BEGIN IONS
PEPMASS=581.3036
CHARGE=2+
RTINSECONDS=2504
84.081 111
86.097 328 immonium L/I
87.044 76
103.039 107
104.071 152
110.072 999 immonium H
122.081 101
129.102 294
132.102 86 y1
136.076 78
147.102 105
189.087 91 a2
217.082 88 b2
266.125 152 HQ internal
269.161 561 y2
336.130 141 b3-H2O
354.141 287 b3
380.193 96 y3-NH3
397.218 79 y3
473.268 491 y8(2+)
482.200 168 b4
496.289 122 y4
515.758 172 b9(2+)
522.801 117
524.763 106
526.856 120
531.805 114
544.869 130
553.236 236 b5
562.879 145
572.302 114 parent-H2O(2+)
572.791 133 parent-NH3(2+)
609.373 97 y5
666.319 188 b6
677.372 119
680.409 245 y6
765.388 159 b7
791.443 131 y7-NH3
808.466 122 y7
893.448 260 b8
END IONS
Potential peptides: {"SEHQAIVQHL": 0.99}
Formula: C50H80N16O16
Source protein: Protein RRP5 homolog (PDCD11, Q14690)
Location: 926-935

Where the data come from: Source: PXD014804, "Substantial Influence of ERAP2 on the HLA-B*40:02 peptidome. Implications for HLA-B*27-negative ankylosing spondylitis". The analysed material came from Homo sapiens. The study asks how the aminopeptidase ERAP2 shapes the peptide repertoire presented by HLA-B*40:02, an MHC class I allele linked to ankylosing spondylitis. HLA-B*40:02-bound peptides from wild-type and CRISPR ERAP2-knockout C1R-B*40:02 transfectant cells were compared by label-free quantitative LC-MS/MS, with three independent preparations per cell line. Sample details: strain: HMy2.C1R transfected with HLA-B*40:02; material: B lymphoblastoid cells; extract: HLA class I-bound peptides (W6/32 immunoaffinity, acid elution). Keep in mind that nobody digested this sample with a protease before measuring it. Spectra from Q Exactive, fragmentation method HCD.